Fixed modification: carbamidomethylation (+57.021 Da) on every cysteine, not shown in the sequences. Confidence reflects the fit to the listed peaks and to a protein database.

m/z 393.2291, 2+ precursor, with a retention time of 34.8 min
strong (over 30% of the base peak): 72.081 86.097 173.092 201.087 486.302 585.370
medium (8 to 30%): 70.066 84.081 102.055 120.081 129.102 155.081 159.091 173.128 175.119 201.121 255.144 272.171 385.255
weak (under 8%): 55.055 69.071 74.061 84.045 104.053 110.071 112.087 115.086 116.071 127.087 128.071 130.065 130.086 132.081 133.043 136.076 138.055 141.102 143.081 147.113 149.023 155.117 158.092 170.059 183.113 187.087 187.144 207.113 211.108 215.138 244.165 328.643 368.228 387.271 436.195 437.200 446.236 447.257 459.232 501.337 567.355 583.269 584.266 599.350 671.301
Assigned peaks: y1 +R 175.12, y2 +P 272.17, y3 +L 385.26, y4 +T 486.30, y5 +V 585.37, b2 +AE 201.09, y1-NH3 158.09, y2-NH3 255.14, y3-NH3 368.23, y5-H2O 567.36, a2 173.09, internal VT-CO 173.13, internal VT-H2O 183.11, internal TL-CO 187.14, internal VT 201.12, internal TL 215.14, P immonium 70.07, V immonium 72.08, T immonium 74.06, E-H2O immonium 84.05, L/I immonium 86.10, E immonium 102.06, R-NH3 immonium 112.09
Peptide: AEVTLPR
Estimated probability: 0.98
Next best: none
Modified residues: none
Monoisotopic mass: 784.4443 Da
Precursor error: -0.8 ppm
Intensity explained: 74%
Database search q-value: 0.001
Order taken from the database: A1-E2

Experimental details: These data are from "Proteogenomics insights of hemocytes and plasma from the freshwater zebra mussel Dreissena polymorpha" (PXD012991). Source species: Dreissena polymorpha. The protease here was trypsin. These spectra were measured on Q Exactive.